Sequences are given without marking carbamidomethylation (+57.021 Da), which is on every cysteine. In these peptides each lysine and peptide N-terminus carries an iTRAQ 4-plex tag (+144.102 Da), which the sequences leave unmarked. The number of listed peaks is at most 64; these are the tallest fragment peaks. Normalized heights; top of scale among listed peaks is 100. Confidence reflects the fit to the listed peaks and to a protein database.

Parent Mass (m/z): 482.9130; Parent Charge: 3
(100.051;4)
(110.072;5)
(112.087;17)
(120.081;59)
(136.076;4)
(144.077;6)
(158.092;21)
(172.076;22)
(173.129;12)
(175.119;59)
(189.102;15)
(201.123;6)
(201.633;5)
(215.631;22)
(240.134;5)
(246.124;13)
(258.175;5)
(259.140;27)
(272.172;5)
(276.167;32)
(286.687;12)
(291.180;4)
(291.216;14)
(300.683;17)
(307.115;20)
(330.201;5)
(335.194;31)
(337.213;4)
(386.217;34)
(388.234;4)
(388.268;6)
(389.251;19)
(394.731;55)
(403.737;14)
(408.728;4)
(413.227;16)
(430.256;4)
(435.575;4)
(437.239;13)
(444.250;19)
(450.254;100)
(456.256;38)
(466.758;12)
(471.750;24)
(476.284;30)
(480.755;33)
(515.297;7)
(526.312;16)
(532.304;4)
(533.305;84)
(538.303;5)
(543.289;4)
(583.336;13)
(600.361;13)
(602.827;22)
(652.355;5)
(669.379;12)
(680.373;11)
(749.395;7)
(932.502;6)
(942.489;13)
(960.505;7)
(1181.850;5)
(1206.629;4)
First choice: ERLGS[+79.9663]FGSITR 99%
PTMs: phosphorylation on S5
Calculated mass: 1445.7150 Da
Share of listed intensity explained: 63%
Bond coverage: 9 of 10
Source protein: Filamin-C (Flnc, Q8VHX6)
Protein positions: 2230-2240
Measured neutral mass: 1445.717 Da
Order taken from the database: E1-R2
Peak assignments: 175.119 y1 +R | 276.167 y2 +T | 389.251 y3 +I | 476.284 y4 +S | 533.305 y5 +G | 680.373 y6 +F | 430.256 b2 +ER | 215.631 b2²⁺ | 272.172 b3²⁺ +L | 600.361 b4 +G | 300.683 b4²⁺ | 158.092 y1-NH3 | 259.140 y2-NH3 | 515.297 y5-H2O | 749.395 y7-H3PO4 | 538.303 y10-H3PO4²⁺ | 413.227 b2-NH3 | 526.312 b3-NH3 | 583.336 b4-NH3 | 669.379 b5-H3PO4 | 335.194 b5-H3PO4²⁺ | 408.728 b6-H3PO4²⁺ | 437.239 b7-H3PO4²⁺ | 960.505 b8-H3PO4 | 480.755 b8-H3PO4²⁺ | 450.254 prec-H3PO4³⁺ | 173.129 internal-SI-CO | 201.123 internal-SI | 112.087 Imm-R-NH3 | 120.081 Imm-F

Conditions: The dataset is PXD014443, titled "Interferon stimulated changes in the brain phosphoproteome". Sample species: Mus musculus. Proteolytic enzyme: trypsin. Data acquired on Q Exactive.